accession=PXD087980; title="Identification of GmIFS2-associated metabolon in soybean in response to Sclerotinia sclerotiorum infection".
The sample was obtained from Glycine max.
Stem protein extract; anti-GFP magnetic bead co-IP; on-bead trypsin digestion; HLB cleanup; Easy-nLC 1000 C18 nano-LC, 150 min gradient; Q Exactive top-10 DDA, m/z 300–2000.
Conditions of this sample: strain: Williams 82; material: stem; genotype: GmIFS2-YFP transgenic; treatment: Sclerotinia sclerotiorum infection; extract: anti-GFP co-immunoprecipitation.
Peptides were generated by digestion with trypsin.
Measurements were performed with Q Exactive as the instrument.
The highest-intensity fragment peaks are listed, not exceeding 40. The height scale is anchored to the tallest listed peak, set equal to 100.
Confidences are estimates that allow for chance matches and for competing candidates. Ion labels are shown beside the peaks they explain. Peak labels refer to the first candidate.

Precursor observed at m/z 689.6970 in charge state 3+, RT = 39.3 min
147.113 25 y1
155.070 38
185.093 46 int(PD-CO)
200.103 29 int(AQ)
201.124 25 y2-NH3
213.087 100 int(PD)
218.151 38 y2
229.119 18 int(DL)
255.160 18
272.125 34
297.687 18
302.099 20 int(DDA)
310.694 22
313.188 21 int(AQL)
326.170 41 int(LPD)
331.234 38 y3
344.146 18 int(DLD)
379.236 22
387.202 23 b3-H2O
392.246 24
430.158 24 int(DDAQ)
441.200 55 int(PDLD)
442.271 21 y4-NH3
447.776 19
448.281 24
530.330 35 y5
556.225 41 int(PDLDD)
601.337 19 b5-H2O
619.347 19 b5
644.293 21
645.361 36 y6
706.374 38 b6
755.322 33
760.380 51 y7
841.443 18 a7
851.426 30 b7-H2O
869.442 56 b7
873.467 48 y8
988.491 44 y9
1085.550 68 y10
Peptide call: KFETLSYLPDLDDAQLAK
How sure: 0.99
Also possible: none found
Modifications: none; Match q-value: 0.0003; Residues whose order the peaks leave open: K1-L5, A14-Q15